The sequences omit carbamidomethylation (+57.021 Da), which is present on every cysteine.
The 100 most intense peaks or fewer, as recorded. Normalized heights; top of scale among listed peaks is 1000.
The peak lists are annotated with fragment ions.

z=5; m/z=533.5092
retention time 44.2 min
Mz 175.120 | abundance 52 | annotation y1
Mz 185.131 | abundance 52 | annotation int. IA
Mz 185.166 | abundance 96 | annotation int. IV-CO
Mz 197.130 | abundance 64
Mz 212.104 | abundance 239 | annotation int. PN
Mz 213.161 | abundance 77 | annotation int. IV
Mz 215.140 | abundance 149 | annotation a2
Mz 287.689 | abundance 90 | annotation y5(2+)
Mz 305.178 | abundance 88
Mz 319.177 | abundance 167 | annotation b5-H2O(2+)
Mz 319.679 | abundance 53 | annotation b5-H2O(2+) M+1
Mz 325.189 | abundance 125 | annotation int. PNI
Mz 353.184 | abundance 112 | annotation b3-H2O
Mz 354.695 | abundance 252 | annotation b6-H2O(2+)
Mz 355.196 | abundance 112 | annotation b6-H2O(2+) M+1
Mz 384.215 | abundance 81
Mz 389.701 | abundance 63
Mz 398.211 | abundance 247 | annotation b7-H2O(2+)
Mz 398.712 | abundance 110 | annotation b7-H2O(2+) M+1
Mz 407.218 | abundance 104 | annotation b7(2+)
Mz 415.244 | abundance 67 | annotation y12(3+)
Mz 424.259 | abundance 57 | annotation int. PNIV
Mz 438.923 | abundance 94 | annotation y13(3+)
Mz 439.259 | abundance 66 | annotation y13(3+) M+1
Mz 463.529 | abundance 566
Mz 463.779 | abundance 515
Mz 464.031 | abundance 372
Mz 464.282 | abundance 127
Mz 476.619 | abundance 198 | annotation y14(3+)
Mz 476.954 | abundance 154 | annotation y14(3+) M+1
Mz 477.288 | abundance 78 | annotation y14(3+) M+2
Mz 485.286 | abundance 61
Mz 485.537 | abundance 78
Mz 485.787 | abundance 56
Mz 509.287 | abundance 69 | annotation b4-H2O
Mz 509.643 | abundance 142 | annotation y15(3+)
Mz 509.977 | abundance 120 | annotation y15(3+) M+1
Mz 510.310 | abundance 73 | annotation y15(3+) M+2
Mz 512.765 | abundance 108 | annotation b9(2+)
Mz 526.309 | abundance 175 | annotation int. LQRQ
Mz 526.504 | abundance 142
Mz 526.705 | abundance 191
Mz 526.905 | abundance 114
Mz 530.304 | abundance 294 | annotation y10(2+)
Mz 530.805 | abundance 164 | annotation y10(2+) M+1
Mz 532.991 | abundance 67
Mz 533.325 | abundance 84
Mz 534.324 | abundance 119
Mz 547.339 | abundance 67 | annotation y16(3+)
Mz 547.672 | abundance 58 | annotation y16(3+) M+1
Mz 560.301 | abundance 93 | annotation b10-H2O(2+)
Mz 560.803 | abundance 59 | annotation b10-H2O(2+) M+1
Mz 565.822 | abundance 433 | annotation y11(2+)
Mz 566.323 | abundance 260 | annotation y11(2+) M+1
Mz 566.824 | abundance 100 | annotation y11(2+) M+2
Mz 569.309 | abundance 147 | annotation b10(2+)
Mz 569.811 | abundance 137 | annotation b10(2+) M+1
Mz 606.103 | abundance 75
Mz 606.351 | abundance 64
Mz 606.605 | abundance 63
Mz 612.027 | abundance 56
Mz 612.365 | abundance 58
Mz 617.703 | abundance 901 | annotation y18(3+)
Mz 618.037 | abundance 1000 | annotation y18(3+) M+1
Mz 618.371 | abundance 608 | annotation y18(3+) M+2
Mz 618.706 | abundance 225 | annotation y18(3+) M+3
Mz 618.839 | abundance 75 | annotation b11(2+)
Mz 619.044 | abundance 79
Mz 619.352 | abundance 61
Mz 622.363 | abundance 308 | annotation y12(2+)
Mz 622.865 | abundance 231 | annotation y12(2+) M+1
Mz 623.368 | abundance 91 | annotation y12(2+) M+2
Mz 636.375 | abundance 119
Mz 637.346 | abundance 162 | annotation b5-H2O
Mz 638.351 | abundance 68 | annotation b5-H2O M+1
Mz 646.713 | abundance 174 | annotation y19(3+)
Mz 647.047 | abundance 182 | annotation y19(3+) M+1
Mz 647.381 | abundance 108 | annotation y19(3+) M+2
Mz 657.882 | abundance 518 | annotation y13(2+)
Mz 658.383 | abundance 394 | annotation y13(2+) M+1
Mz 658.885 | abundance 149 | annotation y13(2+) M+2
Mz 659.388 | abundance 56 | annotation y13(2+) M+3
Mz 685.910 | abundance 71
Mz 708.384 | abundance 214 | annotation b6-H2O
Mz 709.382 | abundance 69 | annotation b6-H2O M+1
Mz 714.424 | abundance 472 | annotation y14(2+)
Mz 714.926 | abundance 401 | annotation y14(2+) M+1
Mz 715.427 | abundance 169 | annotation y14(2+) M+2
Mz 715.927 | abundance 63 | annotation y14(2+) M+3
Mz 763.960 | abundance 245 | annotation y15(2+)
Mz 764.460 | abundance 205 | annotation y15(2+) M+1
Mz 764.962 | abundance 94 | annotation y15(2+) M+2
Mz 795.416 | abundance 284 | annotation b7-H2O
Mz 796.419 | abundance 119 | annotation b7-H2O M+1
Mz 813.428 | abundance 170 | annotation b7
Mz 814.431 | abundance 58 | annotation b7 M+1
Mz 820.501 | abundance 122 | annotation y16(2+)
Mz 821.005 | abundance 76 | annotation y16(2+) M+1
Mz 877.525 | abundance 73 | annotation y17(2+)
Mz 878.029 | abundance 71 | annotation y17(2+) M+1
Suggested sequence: ELQRQASPNIVIALAGNKADLASKR
Confidence in the match: 0.99
Molecular formula: C114H199N37O36; Explained intensity: 80%; Protein: Ras-related protein Rab-5C (RAB5C, P51148); Location: 118-142; Taxon: Homo sapiens; Precursor neutral mass: 2662.510 Da

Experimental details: The analysed material came from Homo sapiens. Proteolytic enzyme: trypsin. MS2 fragmentation method: HCD.